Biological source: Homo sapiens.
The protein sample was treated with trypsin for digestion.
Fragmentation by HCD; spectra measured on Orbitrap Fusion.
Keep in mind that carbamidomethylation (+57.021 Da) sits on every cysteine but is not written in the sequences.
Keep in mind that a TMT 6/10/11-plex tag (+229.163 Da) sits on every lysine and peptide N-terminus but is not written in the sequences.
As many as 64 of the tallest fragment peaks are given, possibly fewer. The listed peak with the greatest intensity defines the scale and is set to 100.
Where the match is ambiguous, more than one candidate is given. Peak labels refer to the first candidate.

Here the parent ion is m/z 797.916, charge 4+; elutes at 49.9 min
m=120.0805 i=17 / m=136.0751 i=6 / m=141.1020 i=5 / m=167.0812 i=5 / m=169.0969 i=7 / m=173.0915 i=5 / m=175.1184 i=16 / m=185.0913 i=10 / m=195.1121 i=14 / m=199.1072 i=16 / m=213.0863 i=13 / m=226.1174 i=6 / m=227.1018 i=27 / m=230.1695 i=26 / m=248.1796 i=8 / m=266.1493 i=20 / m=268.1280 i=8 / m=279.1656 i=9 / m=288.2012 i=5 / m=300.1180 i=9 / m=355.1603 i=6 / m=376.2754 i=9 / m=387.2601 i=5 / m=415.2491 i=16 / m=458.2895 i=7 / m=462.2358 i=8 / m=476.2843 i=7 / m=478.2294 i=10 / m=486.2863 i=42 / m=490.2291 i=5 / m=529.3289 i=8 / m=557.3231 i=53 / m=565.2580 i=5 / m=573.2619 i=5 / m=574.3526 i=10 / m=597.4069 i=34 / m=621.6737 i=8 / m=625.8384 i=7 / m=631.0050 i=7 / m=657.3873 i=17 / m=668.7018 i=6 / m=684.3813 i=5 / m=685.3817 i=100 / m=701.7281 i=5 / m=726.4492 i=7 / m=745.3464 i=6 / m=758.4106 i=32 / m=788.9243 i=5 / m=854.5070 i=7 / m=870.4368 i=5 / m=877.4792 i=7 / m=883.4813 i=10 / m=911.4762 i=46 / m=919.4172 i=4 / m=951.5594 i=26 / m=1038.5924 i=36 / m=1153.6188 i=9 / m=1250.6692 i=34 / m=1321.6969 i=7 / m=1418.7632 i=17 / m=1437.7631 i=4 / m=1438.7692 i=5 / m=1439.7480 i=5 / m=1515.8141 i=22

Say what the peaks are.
{"imm F": 120.0805, "internal-PA-28": 141.1020, "internal-PS-18": 167.0812, "internal-PA": 169.0969, "internal-TA": 173.0915, "y1": 175.1184, "internal-PS": 185.0913, "internal-PP": 195.1121, "internal-TP": 199.1072, "internal-PD": 213.0863, "internal-QP": 226.1174, "internal-PE": 227.1018, "tag ion": 230.1695, "internal-PPA": 266.1493, "y2": 288.2012, "internal-PDS": 300.1180, "internal-QPE": 355.1603, "b2": 415.2491, "a3": 458.2895, "y8^2+": 476.2843, "internal-PPAPD": 478.2294, "b3": 486.2863, "internal-PSTGF": 490.2291, "a4": 529.3289, "b4": 557.3231, "internal-PPAPDS": 565.2580, "y5": 597.4069, "y11^2+": 625.8384, "a5": 657.3873, "b5": 685.3817, "y6": 726.4492, "y14^2+": 758.4106, "y7": 854.5070, "a7": 883.4813, "b7": 911.4762, "y8": 951.5594, "y9": 1038.5924, "y10": 1153.6188, "y11": 1250.6692, "y12": 1321.6969, "y13": 1418.7632, "y14": 1515.8141}

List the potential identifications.
GQAAQPEPSTGFTATPPAPDSPQEPLVLR
Estimated probability: 99%

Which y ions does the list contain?
y1, y2, y5, y6, y7, y8, y9, y10, y11, y12, y13 and y14.

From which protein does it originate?
Transmembrane and ubiquitin-like domain-containing protein 1 (TMUB1, Q9BVT8), residues 78 to 106.

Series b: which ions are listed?
b2, b3, b4, b5 and b7.